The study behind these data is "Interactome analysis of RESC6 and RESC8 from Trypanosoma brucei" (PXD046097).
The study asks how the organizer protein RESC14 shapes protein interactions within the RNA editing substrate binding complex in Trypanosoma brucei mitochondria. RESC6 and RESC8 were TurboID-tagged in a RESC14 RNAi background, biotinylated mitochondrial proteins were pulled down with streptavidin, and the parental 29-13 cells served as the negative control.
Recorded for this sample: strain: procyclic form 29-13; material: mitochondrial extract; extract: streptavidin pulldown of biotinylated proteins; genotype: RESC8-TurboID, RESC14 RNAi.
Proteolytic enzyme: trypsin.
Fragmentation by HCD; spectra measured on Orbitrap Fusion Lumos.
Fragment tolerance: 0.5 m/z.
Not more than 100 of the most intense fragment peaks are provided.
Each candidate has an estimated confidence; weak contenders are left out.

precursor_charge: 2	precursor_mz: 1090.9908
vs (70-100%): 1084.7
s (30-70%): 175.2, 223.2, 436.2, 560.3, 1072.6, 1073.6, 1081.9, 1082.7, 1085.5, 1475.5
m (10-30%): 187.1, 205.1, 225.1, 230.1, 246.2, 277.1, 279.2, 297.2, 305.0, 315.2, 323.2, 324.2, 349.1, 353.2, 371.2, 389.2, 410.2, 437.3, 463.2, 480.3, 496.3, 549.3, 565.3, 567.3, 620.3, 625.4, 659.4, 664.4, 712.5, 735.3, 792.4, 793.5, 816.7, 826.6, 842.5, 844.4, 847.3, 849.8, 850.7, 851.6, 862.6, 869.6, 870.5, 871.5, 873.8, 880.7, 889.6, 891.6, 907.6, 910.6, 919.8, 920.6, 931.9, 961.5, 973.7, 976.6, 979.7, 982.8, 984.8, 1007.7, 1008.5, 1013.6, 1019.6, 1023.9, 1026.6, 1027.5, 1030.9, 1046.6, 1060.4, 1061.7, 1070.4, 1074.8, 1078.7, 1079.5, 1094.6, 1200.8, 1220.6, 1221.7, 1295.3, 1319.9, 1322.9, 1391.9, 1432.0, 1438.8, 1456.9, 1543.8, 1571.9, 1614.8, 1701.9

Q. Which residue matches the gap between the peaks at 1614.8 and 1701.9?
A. The spacing of 87.1 matches serine (S), whose residue mass is 87.0.

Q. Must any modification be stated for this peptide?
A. Yes, report carbamidomethylation on C11.

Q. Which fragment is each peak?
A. 1081.9 is parent-H2O++, 436.2 is y4, 1220.6 is y10, 961.5 is b9, 976.6 is y17++, 1319.9 is y11, 480.3 is b4, 549.3 is y5 or b5-H2O, 230.1 is b2, 862.6 is b8, 844.4 is b8-H2O, 1221.7 is y10 isotope, 1701.9 is y15, 463.2 is b4-NH3, 349.1 is y3, 1543.8 is y13, 712.5 is y6, 826.6 is y7, 437.3 is y4 isotope, 973.7 is y8, 567.3 is b5, 620.3 is b6-H2O, 315.2 is a3, 1614.8 is y14, 1456.9 is y12

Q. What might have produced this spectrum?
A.
  NDIHSASHVSC[+57.0215]FNYLSSDK, confident